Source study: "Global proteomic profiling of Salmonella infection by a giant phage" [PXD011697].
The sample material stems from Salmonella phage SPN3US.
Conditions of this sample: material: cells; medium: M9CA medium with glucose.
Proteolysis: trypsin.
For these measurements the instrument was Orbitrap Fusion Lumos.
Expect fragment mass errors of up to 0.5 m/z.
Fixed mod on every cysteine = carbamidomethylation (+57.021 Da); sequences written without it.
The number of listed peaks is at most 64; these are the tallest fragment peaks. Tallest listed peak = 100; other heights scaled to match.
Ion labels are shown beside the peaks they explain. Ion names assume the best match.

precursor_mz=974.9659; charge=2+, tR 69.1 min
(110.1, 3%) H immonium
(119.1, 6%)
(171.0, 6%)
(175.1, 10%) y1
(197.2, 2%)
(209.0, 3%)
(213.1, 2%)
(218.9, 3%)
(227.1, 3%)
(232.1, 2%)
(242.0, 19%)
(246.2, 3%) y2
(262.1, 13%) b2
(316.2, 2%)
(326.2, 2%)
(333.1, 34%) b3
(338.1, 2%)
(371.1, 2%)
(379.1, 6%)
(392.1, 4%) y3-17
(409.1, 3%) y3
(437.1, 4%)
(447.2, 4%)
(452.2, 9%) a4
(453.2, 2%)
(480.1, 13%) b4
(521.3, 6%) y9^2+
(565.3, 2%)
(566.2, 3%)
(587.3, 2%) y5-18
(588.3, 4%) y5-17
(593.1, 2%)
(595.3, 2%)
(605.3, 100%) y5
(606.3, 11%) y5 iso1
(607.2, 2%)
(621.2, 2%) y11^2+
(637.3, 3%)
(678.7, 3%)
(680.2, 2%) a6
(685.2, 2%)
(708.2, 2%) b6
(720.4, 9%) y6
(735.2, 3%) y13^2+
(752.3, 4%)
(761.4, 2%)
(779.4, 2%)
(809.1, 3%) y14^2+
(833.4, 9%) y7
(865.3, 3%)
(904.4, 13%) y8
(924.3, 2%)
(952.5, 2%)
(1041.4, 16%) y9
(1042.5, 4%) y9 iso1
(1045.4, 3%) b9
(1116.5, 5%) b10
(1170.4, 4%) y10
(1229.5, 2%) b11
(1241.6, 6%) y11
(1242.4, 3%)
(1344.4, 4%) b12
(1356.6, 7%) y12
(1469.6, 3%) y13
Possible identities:
1) TCAFIDAEHALDPVYAR, probability 99%
Modified residues: only the fixed ones
Elemental formula: C86H129N23O27S
Intensity explained: 75%
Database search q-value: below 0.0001
Neutral mass: 1947.917 Da